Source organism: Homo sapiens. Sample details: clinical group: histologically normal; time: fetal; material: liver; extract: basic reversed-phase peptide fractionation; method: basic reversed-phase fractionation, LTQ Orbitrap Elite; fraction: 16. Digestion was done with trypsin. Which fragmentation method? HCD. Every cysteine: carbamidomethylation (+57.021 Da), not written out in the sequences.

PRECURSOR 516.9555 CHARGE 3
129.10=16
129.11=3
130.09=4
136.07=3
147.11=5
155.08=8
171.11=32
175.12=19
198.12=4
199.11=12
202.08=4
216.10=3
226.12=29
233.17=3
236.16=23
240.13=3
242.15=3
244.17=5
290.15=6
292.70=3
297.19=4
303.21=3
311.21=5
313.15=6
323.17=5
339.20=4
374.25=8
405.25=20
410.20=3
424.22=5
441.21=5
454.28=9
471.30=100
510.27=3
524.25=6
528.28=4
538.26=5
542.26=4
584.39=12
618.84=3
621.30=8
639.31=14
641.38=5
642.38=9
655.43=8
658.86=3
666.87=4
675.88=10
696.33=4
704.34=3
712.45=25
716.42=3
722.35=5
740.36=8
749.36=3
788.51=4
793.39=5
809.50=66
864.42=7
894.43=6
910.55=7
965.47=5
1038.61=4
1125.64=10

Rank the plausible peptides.
TPPQSQTPGALPAKR [0.99]

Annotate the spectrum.
155.08: int PG | 171.11: a2 | 175.12: y1 | 198.12: int PQ-CO | 199.11: b2 | 216.10: int QS | 226.12: int PQ | 236.16: y4 2+ | 242.15: int GAL | 292.70: y5 2+ | 297.19: int PAK | 303.21: y2 | 313.15: int PQS | 323.17: int PPQ | 339.20: int PGAL | 374.25: y3 | 405.25: y8 2+ | 410.20: int PPQS | 424.22: b4 | 441.21: int PQSQ | 454.28: y4-NH3 | 471.30: y4 | 538.26: int PPQSQ | 542.26: int PQSQT | 584.39: y5 | 618.84: y12-NH3 2+ | 621.30: b6-H2O | 639.31: b6 | 655.43: y6 | 666.87: y13-H2O 2+ | 675.88: y13 2+ | 712.45: y7 | 722.35: b7-H2O | 740.36: b7 | 809.50: y8 | 894.43: b9 | 910.55: y9 | 965.47: b10 | 1038.61: y10 | 1125.64: y11

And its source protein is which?
Coagulation factor XII (F12, P00748), residues 331 to 345.